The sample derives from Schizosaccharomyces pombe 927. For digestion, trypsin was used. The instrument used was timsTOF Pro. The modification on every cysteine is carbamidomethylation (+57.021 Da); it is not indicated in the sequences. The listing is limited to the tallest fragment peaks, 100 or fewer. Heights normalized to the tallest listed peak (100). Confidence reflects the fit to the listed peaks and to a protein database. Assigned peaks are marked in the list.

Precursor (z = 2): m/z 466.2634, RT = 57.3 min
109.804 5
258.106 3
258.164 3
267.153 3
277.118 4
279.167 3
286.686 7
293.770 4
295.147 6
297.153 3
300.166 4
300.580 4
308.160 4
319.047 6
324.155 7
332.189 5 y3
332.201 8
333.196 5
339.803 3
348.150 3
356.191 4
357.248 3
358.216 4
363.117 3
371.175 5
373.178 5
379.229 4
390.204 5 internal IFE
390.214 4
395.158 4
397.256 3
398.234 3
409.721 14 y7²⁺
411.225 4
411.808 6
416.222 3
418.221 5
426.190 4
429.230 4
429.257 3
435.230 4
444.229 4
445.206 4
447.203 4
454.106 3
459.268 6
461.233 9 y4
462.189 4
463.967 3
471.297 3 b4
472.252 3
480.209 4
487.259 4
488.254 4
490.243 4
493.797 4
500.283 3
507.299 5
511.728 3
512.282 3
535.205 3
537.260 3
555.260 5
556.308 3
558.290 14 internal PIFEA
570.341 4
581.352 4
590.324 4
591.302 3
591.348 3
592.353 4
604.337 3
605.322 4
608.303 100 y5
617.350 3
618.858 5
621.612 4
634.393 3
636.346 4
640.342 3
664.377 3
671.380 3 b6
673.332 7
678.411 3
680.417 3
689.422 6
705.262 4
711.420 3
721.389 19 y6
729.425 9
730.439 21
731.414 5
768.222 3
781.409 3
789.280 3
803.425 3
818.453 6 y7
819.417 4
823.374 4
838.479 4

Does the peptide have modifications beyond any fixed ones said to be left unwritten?
None to report.

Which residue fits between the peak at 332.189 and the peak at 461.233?
Observed 129.044, residue mass 129.043, matched to glutamate (E).

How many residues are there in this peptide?
It contains 8 residues.

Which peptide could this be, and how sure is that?
1. LPIFEANK	99%

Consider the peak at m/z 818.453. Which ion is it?
The identity of the m/z 818.453 peak is y7: the last 7 residues (PIFEANK), charge 1+.